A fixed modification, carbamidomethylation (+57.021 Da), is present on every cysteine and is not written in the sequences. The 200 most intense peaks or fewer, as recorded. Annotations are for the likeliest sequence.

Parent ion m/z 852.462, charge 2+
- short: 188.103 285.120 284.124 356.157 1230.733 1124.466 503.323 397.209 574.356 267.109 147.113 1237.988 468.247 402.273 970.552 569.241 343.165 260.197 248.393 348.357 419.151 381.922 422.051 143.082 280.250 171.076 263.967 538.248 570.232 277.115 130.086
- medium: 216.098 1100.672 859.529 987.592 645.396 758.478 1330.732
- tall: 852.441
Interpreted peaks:
130.086: y1-NH3+
143.082: internal AA
147.113: y1+
188.103: a2+
216.098: b2+
260.197: y2+
285.120: b3-H2O+
356.157: b4-H2O+
402.273: y4+
503.323: y5+
574.356: y6+
645.396: y7+
758.478: y8+
859.529: y9+
970.552: y10-NH3+
987.592: y10+
1100.672: y11+
Possible peptides:
1. NTSATELQTIAATAALK	0.99
Modified residues: none
Molecular formula: C72H126N20O27
Explained intensity: 52%
Cleavages seen: 11 of 16
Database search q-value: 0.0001
Protein's organism: Trichoplusia ni

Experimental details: The study covers Spodoptera frugiperda and Trichoplusia ni. Sample conditions: strain: High Five; material: cells; extract: tryptic peptides, high pH reversed-phase prefractionated; method: MaxQuant Andromeda peak list, HCD FTMS. Peptides were generated by digestion with trypsin. Fragment m/z values are singly charged equivalents where a charge could be assigned, and as recorded otherwise.